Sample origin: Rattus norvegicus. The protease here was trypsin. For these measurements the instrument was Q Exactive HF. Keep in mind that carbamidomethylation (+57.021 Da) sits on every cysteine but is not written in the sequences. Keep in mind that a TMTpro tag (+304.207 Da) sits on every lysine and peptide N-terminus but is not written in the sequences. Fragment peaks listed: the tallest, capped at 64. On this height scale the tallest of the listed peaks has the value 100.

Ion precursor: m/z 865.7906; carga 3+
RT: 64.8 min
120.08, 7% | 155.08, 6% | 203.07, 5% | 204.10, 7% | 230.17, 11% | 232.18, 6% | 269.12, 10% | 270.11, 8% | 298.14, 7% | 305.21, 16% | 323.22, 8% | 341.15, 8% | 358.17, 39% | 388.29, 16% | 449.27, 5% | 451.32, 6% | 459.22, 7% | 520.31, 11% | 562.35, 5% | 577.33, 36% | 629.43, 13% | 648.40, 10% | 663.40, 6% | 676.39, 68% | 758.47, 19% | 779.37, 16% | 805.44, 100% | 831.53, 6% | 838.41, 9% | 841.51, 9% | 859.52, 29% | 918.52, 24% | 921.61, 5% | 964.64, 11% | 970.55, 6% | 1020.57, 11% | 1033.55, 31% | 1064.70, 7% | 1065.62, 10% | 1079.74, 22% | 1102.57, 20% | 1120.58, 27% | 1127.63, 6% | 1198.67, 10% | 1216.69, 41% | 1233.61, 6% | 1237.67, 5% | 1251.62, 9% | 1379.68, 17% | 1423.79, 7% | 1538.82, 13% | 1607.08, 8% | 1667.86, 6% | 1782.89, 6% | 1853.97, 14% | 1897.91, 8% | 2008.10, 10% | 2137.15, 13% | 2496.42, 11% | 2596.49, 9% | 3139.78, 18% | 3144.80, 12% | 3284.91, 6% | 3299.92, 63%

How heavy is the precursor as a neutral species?
Neutral mass = 3 × (m/z − 1.00728) = 2594.350 Da.

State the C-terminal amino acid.
Alanine, A.

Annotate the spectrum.
155.08: PG internal | 203.07: N[Deamidated]S internal | 204.10: y2 | 269.12: PGN internal | 305.21: intact tag | 341.15: y4-NH3 | 358.17: y4 | 449.27: b2 | 459.22: y5 | 520.31: b3 | 562.35: KE internal | 577.33: b4 | 629.43: PVK internal | 648.40: a5 | 663.40: KET internal | 676.39: b5 | 758.47: PVKE internal | 805.44: b6 | 859.52: PVKET internal | 918.52: b7 | 1020.57: y7 | 1033.55: b8 | 1102.57: b9-H2O | 1120.58: b9 | 1198.67: y9-H2O | 1216.69: y9 | 1233.61: b10-H2O | 1251.62: b10 | 1379.68: b11 | 2008.10: b14 | 2137.15: b15

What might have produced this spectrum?
GSAGVELN[Deamidated]SMQPVKETPGNA
Conf.: 99%

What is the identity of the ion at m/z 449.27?
The peak at m/z 449.27 is assigned to b2, which represents the first 2 residues (GS), charge 1+.

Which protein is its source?
Solute carrier family 2, facilitated glucose transporter member 3 (Slc2a3, Q07647), residues 474 to 493.

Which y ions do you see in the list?
y2, y4, y5, y7 and y9.

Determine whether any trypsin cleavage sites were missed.
It contains 1, located after K14.